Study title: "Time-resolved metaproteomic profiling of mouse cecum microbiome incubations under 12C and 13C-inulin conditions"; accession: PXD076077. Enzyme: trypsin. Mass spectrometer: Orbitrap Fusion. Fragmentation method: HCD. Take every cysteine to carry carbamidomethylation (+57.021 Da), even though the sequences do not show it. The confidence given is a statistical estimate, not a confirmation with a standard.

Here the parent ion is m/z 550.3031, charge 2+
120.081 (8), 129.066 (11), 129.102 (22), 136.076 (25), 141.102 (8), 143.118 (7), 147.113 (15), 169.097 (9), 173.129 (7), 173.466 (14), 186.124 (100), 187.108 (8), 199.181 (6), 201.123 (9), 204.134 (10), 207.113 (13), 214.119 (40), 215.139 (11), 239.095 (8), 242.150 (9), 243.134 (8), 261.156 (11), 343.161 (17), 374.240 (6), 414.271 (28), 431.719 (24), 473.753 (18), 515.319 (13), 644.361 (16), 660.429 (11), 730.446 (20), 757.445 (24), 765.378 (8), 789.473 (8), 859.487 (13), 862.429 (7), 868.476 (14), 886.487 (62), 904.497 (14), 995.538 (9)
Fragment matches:
y_1-18 129.10
y_1 147.11
a_2 186.12
y_2-17 187.11
y_2 204.13
b_2 214.12
internal EI-28 215.14
internal EI 243.13
b_3 343.16
y_4 414.27
y_5 515.32
y_6 644.36
y_7 757.45
b_7-18 765.38
y_8-18 868.48
y_8 886.49
Proposed peptide: NVEIETPIGK (99%)
Chemical formula: C48H82N12O17 | Calculated monoisotopic mass: 1098.5921 Da | Error: -0.4 ppm | Cleavages seen: 7 of 9 | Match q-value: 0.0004